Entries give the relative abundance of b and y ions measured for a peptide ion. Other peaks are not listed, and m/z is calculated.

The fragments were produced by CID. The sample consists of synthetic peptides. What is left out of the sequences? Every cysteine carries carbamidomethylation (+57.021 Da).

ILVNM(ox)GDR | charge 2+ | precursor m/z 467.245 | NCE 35
BEGIN PEAKS
(175.119 22) "y1"
(227.175 359) "b2"
(247.605 1) "y4(2+)"
(290.146 8) "y2"
(304.626 10) "y5(2+)"
(326.244 76) "b3"
(347.167 60) "y3"
(354.161 185) "y6(2+)"
(410.703 104) "y7(2+)"
(440.287 15) "b4"
(494.203 46) "y4"
(587.322 17) "b5"
(608.246 418) "y5"
(644.344 7) "b6"
(707.314 1000) "y6"
(759.371 22) "b7"
(820.398 72) "y7"
END PEAKS

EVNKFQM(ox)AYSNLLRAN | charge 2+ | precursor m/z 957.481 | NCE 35
BEGIN PEAKS
(343.161 86) "b3"
(360.199 277) "y3"
(471.256 169) "b4"
(473.283 226) "y4"
(475.756 10) "y8(2+)"
(511.275 53) "y9(2+)"
(564.263 126) "b9(2+)"
(586.367 281) "y5"
(618.325 175) "b5"
(700.410 250) "y6"
(721.343 170) "b12(2+)"
(722.356 77) "y12(2+)"
(746.383 240) "b6"
(777.885 405) "b13(2+)"
(786.404 449) "y13(2+)"
(787.442 762) "y7"
(855.935 118) "b14(2+)"
(892.959 1000) "y15(2+)"
(893.419 1000) "b7"
(964.456 39) "b8"
(1021.543 354) "y9"
(1127.519 146) "b9"
(1168.578 250) "y10"
(1214.551 89) "b10"
(1296.636 317) "y11"
(1328.594 49) "b11"
(1441.678 52) "b12"
(1443.705 330) "y12"
(1554.762 48) "b13"
(1571.800 21) "y13"
(1685.843 22) "y14"
END PEAKS

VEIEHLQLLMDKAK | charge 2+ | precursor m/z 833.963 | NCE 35
BEGIN PEAKS
(342.202 47) "b3"
(346.245 254) "y3"
(425.227 12) "b7(2+)"
(461.272 157) "y4"
(471.245 42) "b4"
(481.769 13) "b8(2+)"
(530.315 16) "y9(2+)"
(538.311 26) "b9(2+)"
(592.312 327) "y5"
(598.845 396) "y10(2+)"
(608.304 292) "b5"
(661.345 12) "b11(2+)"
(663.366 270) "y11(2+)"
(705.396 297) "y6"
(719.908 1000) "y12(2+)"
(721.388 782) "b6"
(725.392 57) "b12(2+)"
(760.911 603) "b13(2+)"
(784.429 186) "y13(2+)"
(818.480 317) "y7"
(849.446 239) "b7"
(946.539 457) "y8"
(962.531 403) "b8"
(1059.623 513) "y9"
(1075.615 456) "b9"
(1196.682 417) "y10"
(1206.655 236) "b10"
(1321.682 503) "b11"
(1325.725 124) "y11"
(1438.809 47) "y12"
(1449.777 87) "b12"
(1520.814 26) "b13"
(1567.851 6) "y13"
END PEAKS

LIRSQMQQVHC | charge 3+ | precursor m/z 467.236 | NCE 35
BEGIN PEAKS
(179.048 99) "y1"
(192.142 4) "b3(2+)"
(208.092 4) "y3(2+)"
(227.175 193) "b2"
(272.121 51) "y4(2+)"
(299.687 126) "b5(2+)"
(316.107 296) "y2"
(336.150 125) "y5(2+)"
(365.207 276) "b6(2+)"
(383.277 84) "b3"
(401.670 354) "y6(2+)"
(415.176 662) "y3"
(429.237 651) "b7(2+)"
(470.309 5) "b4"
(493.266 305) "b8(2+)"
(509.216 41) "y8(2+)"
(543.234 1000) "y4"
(587.266 511) "y9(2+)"
(598.367 435) "b5"
(611.330 387) "b10(2+)"
(643.808 230) "y10(2+)"
(671.293 427) "y5"
(729.408 211) "b6"
(802.333 311) "y6"
(857.466 48) "b7"
(930.392 1) "y7"
(985.525 2) "b8"
(1017.424 4) "y8"
(1084.593 9) "b9"
END PEAKS

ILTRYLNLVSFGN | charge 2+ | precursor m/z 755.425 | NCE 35
BEGIN PEAKS
(227.175 19) "b2"
(337.151 110) "y3"
(424.183 311) "y4"
(484.324 171) "b4"
(494.303 73) "b8(2+)"
(523.251 158) "y5"
(543.837 60) "b9(2+)"
(587.353 227) "b10(2+)"
(591.817 72) "y10(2+)"
(636.335 117) "y6"
(642.341 1000) "y11(2+)"
(647.388 177) "b5"
(660.887 231) "b11(2+)"
(689.398 968) "b12(2+)"
(698.883 983) "y12(2+)"
(760.472 70) "b6"
(863.462 42) "y8"
(874.515 114) "b7"
(987.599 329) "b8"
(1026.526 18) "y9"
(1086.667 865) "b9"
(1173.699 212) "b10"
(1182.627 20) "y10"
(1283.674 60) "y11"
(1320.767 102) "b11"
(1377.789 62) "b12"
END PEAKS

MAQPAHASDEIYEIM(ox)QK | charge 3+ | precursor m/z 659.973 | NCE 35
BEGIN PEAKS
(203.085 21) "b2"
(268.149 6) "y4(2+)"
(275.171 30) "y2"
(318.650 2) "b6(2+)"
(331.143 75) "b3"
(332.670 3) "y5(2+)"
(354.168 2) "b7(2+)"
(397.684 12) "b8(2+)"
(414.202 347) "y6(2+)"
(422.207 277) "y3"
(428.196 11) "b4"
(455.198 58) "b9(2+)"
(470.744 64) "y7(2+)"
(499.233 6) "b5"
(519.719 249) "b10(2+)"
(535.265 416) "y8(2+)"
(535.291 416) "y4"
(576.261 867) "b11(2+)"
(592.779 93) "y9(2+)"
(636.292 96) "b6"
(636.295 96) "y10(2+)"
(664.333 118) "y5"
(671.813 6) "y11(2+)"
(707.329 17) "b7"
(722.314 521) "b13(2+)"
(740.343 19) "y12(2+)"
(775.861 13) "y13(2+)"
(778.856 398) "b14(2+)"
(794.361 28) "b8"
(824.388 947) "y14(2+)"
(827.397 1000) "y6"
(852.374 220) "b15(2+)"
(888.417 264) "y15(2+)"
(909.388 184) "b9"
(916.403 182) "b16(2+)"
(923.936 215) "y16(2+)"
(940.481 93) "y7"
(1038.431 221) "b10"
(1069.523 15) "y8"
(1151.515 245) "b11"
(1184.550 13) "y9"
(1271.582 10) "y10"
(1314.578 10) "b12"
(1342.620 2) "y11"
(1443.621 3) "b13"
(1556.705 2) "b14"
END PEAKS